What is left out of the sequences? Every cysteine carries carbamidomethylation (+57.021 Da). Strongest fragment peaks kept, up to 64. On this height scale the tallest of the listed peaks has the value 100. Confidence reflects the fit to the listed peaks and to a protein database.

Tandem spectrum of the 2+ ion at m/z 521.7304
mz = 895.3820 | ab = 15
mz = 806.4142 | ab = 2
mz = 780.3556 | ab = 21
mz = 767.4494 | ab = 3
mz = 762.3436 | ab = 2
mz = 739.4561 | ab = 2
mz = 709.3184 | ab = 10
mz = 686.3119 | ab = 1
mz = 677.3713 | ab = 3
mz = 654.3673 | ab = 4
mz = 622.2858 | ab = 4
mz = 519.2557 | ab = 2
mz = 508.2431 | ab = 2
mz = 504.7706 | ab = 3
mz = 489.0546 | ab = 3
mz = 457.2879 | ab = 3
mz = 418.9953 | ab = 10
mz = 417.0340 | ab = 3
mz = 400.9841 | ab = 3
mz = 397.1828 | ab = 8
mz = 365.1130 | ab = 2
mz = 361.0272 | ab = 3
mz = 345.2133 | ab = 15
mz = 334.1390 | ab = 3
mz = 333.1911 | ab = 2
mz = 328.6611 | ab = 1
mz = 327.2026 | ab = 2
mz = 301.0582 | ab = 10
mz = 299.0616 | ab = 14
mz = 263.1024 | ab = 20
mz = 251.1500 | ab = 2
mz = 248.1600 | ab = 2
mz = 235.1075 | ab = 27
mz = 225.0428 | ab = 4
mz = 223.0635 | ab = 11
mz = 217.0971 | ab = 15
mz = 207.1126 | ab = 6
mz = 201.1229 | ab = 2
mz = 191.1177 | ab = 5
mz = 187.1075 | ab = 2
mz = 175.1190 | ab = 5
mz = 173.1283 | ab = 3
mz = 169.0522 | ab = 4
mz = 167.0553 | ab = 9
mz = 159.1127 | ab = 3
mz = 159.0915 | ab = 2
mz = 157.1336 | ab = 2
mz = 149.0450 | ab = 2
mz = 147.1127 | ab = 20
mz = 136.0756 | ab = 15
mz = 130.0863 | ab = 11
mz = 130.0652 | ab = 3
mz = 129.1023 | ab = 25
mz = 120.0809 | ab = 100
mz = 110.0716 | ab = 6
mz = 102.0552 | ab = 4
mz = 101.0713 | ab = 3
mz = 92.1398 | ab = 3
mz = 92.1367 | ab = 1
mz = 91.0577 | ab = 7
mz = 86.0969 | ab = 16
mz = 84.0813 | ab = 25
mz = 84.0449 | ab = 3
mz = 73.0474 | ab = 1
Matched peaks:
imm(K-17) 84.0813
imm(F) 120.0809
y1-18 129.1023
y1-17 130.0863
y1 147.1127
a2 235.1075
y2 248.1600
b2 263.1024
y3-18 327.2026
b3 334.1390
y3 345.2133
internal SNM(+31.99) 365.1130
y4 508.2431
y5 622.2858
y6 709.3184
y7-18 762.3436
y7 780.3556
y8 895.3820
Candidates, best first:
#1 FDASNM(+31.99)PTK, probability 0.90
Modified residues: dioxidation on M6
Elemental formula: C43H67N11O17S
Calculated mass: 1041.4437 Da
Precursor mass error: +2.4 ppm
Share of listed intensity explained: 58%
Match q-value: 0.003
From protein: 3-oxoacyl-[acyl-carrier-protein] synthase 2 (Cthe_0932, A3DDY7)
Protein positions: 40-48
Species: Acetivibrio thermocellus
Neutral mass: 1041.446 Da
Stretches of unproven order: none

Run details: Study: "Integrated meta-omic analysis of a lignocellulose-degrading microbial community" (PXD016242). Recorded for this sample: organism: SEM1b microbial consortium (Ruminiclostridium thermocellum, Coprothermobacter proteolyticus, Methanothermobacter thermautotrophicus and others); material: cells from culture; medium: spruce cellulose medium; time: 23 h. Proteolytic enzyme: trypsin. The measurements used Q Exactive as the mass spectrometer and HCD for fragmentation.